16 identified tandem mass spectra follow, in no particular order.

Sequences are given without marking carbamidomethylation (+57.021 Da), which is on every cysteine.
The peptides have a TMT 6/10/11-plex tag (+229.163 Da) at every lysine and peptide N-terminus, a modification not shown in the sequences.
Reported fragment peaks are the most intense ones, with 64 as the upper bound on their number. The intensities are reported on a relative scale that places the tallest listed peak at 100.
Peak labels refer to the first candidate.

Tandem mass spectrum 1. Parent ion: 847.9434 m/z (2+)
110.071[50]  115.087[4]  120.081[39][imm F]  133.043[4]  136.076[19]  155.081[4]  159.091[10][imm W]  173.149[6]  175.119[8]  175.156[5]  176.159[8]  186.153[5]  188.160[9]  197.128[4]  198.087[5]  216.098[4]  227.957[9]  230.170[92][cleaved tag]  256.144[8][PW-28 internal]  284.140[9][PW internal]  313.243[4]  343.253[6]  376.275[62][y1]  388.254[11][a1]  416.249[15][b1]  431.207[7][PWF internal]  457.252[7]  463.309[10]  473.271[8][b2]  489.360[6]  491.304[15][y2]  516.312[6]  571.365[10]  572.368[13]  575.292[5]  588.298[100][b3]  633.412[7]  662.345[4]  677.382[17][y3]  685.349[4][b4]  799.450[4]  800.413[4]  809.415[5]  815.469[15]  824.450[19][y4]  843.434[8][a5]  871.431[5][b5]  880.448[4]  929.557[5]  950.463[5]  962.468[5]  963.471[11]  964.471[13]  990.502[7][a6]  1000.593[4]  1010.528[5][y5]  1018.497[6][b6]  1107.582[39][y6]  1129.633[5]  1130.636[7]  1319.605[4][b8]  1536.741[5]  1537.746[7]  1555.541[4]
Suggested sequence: WGDPWFWDK
Est. probability: 0.99
Alternative assignments: nothing close
Chemical formula: C79[13C]8H113N15[15N]2O18 | Calculated monoisotopic mass: 1693.8659 Da | Bonds covered: 8 of 8 | From protein: Protein toll (Tl, P08953) | Protein positions: 980-988 | Observed mass: 1693.872 Da

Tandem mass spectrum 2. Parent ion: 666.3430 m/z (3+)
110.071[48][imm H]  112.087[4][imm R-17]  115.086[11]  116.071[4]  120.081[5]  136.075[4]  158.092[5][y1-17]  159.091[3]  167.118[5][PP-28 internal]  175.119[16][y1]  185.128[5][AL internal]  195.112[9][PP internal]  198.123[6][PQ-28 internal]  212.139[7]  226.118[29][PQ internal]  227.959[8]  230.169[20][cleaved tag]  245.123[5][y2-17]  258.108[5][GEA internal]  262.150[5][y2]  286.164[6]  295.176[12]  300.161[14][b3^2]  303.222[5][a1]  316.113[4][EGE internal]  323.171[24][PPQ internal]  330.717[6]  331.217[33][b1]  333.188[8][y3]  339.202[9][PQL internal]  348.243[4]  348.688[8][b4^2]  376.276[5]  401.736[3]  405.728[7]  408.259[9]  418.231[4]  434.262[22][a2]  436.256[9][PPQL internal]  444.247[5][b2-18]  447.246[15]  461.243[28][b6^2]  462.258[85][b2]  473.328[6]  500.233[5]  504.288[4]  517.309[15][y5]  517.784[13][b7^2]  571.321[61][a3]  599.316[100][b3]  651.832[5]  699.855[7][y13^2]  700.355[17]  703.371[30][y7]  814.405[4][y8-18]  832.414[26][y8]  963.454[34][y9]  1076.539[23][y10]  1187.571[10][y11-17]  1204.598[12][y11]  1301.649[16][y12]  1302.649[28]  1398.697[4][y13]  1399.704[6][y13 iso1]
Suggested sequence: TMHPPQLMEGEALASR
Est. probability: 0.99
Alternative assignments: nothing close
Chemical formula: C82[13C]4H142N23[15N]O26S2 | Calculated monoisotopic mass: 1996.0073 Da | Bonds covered: 13 of 15 | From protein: Ankyrin 2, isoform U (Ank2, M9MRX4) | Protein positions: 974-989 | Observed mass: 1996.007 Da

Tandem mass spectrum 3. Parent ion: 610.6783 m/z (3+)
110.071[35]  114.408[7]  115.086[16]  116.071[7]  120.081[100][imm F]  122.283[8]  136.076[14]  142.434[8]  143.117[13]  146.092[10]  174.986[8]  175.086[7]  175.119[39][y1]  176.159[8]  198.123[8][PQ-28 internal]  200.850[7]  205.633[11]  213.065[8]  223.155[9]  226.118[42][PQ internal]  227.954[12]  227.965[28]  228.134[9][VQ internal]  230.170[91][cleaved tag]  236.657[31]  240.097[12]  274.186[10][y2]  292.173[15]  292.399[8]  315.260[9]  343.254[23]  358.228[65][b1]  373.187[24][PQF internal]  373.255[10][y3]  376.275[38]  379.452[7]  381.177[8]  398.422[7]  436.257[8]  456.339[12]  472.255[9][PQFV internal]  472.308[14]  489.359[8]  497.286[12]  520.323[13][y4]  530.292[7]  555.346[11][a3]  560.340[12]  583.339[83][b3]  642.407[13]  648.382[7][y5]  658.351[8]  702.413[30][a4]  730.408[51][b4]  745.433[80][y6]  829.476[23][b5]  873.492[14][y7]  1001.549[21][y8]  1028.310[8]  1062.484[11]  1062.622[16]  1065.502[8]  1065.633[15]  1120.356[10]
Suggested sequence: QPQFVQQPQFVVR
Est. probability: 0.99
Alternative assignments: nothing close
Chemical formula: C82[13C]4H133N22[15N]O21 | Calculated monoisotopic mass: 1829.0151 Da | Bonds covered: 11 of 12 | From protein: IP14311p (Dmel\CG12964, Q29QW0) | Protein positions: 546-558 | Observed mass: 1829.013 Da

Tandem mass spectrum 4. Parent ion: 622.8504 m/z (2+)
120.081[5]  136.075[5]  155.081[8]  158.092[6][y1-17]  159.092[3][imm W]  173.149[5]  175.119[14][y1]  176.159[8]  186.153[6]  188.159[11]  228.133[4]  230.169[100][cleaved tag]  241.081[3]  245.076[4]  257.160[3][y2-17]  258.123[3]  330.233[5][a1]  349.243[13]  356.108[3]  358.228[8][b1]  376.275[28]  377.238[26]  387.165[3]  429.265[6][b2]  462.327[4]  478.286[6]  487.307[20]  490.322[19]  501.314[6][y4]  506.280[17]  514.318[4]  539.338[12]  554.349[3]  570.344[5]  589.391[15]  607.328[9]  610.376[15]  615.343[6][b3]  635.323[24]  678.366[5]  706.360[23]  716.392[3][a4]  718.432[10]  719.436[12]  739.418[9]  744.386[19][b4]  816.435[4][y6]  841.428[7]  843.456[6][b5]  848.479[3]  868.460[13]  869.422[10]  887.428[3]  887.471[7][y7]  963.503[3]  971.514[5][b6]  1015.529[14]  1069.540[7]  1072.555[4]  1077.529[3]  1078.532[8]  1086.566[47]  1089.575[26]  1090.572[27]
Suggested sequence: QAWEVQVR
Est. probability: 0.90
Alternative assignments: nothing close
Chemical formula: C53[13C]4H90N15[15N]O15 | Calculated monoisotopic mass: 1243.6876 Da | Bonds covered: 7 of 7 | Observed mass: 1243.686 Da

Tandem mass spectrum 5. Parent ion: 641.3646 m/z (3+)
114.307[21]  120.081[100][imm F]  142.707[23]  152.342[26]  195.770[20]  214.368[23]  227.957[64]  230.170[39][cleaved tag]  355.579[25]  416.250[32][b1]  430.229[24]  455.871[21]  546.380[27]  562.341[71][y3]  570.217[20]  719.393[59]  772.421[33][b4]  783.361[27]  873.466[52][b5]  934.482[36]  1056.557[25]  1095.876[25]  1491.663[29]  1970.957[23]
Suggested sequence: WINETLNFIEGK
Est. probability: 0.90
Alternative assignments: nothing close
Chemical formula: C84[13C]8H142N18[15N]2O24 | Calculated monoisotopic mass: 1921.0715 Da | Bonds covered: 4 of 11 | From protein: Uncharacterized protein, isoform H (Dmel\CG7518, Q9VG05) | Protein positions: 1088-1099 | Observed mass: 1921.072 Da

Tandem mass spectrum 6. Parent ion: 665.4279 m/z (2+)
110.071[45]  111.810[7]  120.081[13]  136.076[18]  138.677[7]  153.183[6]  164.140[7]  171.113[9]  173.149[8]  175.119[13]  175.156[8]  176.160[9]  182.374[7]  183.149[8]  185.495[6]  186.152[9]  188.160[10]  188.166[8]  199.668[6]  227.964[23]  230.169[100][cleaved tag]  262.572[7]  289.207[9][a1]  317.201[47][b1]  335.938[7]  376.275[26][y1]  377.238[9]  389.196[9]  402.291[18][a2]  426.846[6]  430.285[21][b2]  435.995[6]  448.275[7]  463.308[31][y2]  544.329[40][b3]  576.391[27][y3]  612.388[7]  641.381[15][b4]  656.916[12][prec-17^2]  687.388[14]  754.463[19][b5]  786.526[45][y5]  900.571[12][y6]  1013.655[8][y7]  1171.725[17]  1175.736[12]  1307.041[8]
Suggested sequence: SINPLLSK
Est. probability: 0.99
Alternative assignments: nothing close
Chemical formula: C55[13C]8H110N12[15N]2O16 | Calculated monoisotopic mass: 1328.8433 Da | Bonds covered: 7 of 7 | From protein: ATP-dependent RNA helicase (cg5800, Q9VX34) | Protein positions: 556-563 | Observed mass: 1328.841 Da

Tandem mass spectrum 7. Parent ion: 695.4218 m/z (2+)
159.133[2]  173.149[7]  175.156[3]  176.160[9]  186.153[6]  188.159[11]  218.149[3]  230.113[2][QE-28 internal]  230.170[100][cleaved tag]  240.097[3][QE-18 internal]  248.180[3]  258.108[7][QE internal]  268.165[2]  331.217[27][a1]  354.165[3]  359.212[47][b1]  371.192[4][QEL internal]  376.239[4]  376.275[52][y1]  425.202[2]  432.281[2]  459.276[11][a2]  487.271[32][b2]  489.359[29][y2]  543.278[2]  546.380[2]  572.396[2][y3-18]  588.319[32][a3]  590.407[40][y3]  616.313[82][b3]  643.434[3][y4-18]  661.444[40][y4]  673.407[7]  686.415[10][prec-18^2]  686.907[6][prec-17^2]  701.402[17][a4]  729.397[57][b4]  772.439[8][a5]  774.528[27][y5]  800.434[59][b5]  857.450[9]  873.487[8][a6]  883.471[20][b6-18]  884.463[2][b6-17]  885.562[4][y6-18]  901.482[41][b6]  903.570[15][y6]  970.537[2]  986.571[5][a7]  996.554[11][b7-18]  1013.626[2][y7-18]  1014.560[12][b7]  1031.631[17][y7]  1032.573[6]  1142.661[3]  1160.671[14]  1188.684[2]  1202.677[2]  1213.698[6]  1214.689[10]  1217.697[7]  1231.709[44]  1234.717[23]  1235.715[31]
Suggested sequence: EQELATLK
Est. probability: 0.99
Alternative assignments: nothing close
Chemical formula: C56[13C]8H110N12[15N]2O19 | Calculated monoisotopic mass: 1388.8281 Da | Bonds covered: 7 of 7 | Observed mass: 1388.829 Da

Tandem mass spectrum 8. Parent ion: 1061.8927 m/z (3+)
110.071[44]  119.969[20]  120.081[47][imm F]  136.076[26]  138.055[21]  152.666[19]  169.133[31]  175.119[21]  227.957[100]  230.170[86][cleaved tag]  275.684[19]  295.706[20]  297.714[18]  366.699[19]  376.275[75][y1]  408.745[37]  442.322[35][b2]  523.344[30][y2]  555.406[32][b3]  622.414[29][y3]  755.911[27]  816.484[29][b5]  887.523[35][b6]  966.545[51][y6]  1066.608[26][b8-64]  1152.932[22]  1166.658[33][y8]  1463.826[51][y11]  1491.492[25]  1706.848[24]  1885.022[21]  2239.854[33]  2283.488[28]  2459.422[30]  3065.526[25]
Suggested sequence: LVLNM[Oxidation]AENLDQSM[Oxidation]PVTSITNEVFK
Est. probability: 0.90
Alternative assignments: nothing close
Chemical formula: C133[13C]8H233N31[15N]2O45S2 | Calculated monoisotopic mass: 3182.6609 Da | Bonds covered: 10 of 23 | From protein: Cytokine-like nuclear factor N-PAC (Ndf, Q8T079) | Protein positions: 558-581 | Observed mass: 3182.656 Da

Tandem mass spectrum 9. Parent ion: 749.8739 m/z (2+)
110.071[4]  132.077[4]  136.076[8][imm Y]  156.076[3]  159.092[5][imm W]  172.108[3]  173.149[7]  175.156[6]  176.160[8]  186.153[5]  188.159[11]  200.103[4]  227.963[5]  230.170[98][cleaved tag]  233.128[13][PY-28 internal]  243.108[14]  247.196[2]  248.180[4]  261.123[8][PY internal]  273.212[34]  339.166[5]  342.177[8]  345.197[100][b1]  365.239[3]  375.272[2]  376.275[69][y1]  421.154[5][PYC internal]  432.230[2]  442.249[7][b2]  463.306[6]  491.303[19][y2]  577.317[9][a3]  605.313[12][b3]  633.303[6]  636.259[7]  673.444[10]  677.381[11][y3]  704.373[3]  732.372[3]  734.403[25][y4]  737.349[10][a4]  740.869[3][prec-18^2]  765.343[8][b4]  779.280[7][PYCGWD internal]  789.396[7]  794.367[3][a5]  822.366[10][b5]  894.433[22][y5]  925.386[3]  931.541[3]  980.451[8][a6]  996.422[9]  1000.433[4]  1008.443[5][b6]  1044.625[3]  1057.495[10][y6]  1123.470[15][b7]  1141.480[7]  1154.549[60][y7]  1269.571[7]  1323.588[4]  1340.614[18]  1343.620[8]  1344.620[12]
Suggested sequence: DPYCGWDK
Est. probability: 0.99
Alternative assignments: nothing close
Chemical formula: C62[13C]8H101N13[15N]2O19S | Calculated monoisotopic mass: 1497.7328 Da | Bonds covered: 7 of 7 | Observed mass: 1497.733 Da

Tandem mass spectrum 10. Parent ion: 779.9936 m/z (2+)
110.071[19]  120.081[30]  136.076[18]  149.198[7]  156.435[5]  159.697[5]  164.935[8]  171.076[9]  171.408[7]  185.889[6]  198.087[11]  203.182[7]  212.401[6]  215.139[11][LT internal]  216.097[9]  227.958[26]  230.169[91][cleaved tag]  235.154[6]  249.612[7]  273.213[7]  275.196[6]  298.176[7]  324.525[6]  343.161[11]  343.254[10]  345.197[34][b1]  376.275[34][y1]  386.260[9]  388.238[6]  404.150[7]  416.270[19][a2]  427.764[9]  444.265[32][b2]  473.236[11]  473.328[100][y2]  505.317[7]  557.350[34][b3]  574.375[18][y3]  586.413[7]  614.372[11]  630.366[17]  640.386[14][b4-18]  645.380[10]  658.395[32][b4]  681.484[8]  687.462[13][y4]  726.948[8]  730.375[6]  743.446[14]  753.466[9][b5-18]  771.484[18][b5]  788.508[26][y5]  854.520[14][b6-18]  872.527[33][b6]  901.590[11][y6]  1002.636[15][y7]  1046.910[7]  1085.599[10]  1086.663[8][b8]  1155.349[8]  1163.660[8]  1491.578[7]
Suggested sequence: DVLTITLTPK
Est. probability: 0.99
Alternative assignments: nothing close
Chemical formula: C66[13C]8H129N13[15N]2O20 | Calculated monoisotopic mass: 1557.9747 Da | Bonds covered: 9 of 9 | Observed mass: 1557.973 Da

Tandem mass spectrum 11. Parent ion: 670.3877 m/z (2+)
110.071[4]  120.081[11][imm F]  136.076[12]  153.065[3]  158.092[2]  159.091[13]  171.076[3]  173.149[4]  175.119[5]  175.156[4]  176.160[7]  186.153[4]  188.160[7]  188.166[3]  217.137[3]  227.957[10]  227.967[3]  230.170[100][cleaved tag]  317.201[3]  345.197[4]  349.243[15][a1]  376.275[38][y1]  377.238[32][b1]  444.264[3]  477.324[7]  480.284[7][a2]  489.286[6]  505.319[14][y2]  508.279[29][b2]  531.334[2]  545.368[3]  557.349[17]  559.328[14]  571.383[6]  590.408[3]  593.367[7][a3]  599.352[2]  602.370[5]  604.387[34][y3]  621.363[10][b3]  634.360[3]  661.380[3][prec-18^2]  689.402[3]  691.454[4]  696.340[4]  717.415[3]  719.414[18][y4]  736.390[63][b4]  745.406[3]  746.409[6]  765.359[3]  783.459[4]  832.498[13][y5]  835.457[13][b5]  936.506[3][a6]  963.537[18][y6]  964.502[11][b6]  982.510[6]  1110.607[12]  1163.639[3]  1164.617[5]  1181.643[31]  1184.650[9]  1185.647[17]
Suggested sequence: FMLDVEK
Est. probability: 0.99
Alternative assignments: nothing close
Chemical formula: C56[13C]8H104N10[15N]2O16S | Calculated monoisotopic mass: 1338.7623 Da | Bonds covered: 6 of 6 | From protein: DNA replication licensing factor Mcm6 (Mcm6, Q9V461) | Protein positions: 185-191 | Observed mass: 1338.761 Da

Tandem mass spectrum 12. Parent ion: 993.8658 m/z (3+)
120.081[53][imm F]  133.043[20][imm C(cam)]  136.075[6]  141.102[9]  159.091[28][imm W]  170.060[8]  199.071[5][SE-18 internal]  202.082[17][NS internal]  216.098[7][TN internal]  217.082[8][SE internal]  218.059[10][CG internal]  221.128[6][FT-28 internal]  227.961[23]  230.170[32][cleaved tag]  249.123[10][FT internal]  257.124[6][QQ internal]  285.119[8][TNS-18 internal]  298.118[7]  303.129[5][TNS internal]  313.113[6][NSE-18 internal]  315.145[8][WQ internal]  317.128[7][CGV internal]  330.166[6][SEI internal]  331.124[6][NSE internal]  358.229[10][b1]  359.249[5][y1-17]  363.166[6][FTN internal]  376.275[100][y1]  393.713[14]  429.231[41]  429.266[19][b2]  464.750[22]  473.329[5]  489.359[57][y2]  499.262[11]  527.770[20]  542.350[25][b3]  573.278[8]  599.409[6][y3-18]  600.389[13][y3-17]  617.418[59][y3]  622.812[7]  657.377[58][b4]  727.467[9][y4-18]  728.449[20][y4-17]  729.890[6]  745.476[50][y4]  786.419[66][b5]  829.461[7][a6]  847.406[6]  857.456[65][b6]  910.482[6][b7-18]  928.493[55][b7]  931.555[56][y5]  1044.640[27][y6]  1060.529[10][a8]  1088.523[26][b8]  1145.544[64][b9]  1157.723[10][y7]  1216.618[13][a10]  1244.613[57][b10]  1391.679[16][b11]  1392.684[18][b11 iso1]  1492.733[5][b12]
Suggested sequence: QALDEAACGVFTNSEILWQQIK
Est. probability: 0.90
Alternative assignments: nothing close
Chemical formula: C127[13C]8H213N31[15N]2O40S | Calculated monoisotopic mass: 2978.5577 Da | Bonds covered: 19 of 21 | From protein: Cytosol aminopeptidase (S-Lap2, Q9VSM7) | Protein positions: 424-445 | Observed mass: 2978.576 Da

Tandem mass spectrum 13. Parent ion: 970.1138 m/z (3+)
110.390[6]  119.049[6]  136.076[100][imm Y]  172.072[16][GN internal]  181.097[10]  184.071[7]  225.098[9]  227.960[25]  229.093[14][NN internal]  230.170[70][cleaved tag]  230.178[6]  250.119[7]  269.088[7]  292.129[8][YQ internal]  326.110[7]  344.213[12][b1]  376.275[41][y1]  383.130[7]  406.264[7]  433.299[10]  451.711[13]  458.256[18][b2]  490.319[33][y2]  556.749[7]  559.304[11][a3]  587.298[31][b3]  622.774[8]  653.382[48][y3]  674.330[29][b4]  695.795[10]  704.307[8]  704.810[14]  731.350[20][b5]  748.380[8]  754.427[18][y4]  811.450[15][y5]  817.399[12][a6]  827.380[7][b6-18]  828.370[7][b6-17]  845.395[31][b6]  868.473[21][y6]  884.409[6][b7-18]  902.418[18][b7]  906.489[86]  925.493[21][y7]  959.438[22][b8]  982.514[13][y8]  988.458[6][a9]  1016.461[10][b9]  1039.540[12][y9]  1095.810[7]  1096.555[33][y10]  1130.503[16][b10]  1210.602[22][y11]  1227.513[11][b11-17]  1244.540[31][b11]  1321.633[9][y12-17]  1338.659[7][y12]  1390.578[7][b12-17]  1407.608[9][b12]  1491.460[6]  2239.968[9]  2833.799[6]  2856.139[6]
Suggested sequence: NNESGNGGGNNYYQNGGGGGGTYNK
Est. probability: 0.99
Alternative assignments: nothing close
Chemical formula: C114[13C]8H180N36[15N]2O45 | Calculated monoisotopic mass: 2907.3174 Da | Bonds covered: 24 of 24 | From protein: Caprin homolog (Capr, Q9I7D3) | Protein positions: 865-889 | Observed mass: 2907.320 Da

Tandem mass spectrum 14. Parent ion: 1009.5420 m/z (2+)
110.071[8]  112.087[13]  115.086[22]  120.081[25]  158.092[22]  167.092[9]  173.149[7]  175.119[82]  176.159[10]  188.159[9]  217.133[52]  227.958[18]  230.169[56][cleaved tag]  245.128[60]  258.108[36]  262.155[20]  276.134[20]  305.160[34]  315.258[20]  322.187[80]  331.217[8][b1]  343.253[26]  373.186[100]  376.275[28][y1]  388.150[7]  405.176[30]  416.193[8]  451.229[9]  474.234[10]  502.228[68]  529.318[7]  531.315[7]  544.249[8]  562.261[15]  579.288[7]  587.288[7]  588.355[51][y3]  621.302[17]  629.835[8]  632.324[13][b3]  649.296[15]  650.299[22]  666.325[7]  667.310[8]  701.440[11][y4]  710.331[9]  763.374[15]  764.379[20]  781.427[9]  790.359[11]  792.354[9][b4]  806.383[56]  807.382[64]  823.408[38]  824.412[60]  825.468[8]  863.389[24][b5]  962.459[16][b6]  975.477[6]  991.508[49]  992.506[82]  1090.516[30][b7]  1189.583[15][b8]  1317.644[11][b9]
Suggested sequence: TWDCAVQVQIPDK
Est. probability: 0.90
Alternative assignments: nothing close
Chemical formula: C84[13C]8H146N20[15N]2O26S | Calculated monoisotopic mass: 2017.0708 Da | Bonds covered: 10 of 12 | Observed mass: 2017.069 Da

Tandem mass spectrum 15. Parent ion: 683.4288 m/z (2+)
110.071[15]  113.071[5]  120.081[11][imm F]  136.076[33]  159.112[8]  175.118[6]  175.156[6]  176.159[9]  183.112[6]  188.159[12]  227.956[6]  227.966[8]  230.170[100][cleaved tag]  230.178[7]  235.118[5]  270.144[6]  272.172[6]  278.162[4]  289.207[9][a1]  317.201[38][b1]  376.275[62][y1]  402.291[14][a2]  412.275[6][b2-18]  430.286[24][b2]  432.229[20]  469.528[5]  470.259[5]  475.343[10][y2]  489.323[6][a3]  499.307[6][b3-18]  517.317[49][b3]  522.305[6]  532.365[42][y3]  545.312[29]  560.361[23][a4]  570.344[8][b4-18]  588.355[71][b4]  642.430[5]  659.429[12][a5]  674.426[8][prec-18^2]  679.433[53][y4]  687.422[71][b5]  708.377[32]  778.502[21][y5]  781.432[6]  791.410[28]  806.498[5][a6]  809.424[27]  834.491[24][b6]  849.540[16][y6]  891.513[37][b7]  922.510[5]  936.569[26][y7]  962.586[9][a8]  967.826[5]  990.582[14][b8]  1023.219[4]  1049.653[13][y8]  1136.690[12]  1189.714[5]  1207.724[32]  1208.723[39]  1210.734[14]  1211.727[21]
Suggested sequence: SLSAVFGVK
Est. probability: 0.99
Alternative assignments: nothing close
Chemical formula: C58[13C]8H110N12[15N]2O16 | Calculated monoisotopic mass: 1364.8433 Da | Bonds covered: 8 of 8 | Observed mass: 1364.843 Da

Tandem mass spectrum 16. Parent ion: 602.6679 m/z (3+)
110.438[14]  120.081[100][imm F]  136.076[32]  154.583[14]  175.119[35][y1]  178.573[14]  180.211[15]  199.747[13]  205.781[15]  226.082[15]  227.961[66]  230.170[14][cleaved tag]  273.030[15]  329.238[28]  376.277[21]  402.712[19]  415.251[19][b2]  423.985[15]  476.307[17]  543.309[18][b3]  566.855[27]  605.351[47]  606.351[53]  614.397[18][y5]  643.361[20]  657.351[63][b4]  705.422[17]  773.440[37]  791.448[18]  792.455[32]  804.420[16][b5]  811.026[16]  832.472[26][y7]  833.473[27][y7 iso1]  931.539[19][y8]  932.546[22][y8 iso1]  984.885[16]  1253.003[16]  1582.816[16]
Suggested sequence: GQQNFAVSMLNVIR
Est. probability: 0.99
Alternative assignments: nothing close
Chemical formula: C76[13C]4H133N22[15N]O22S | Calculated monoisotopic mass: 1804.9821 Da | Bonds covered: 8 of 13 | From protein: Serine protease inhibitor 88Ea (Spn88Ea, Q9VFC2) | Protein positions: 39-52 | Observed mass: 1804.982 Da

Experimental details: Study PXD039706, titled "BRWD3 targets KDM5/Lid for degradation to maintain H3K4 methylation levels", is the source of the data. The analysed material came from Drosophila melanogaster. The study asks how the Cul4-DDB1 substrate receptor BRWD3 controls H3K4 methylation in Drosophila. Anti-HA immunoprecipitates from embryos expressing BRWD3-HA and from Oregon-R control embryos (three biological replicates each) were TMT-labelled, pooled and analysed together to find BRWD3 interactors. Experimental condition: material: embryos; time: 18-24 h after egg laying; extract: anti-HA immunoprecipitation; mixed conditions: BRWD3-HA IP and Oregon-R control IP, 3 replicates each. Protease for the digest: trypsin. Instrument: Orbitrap Fusion, HCD.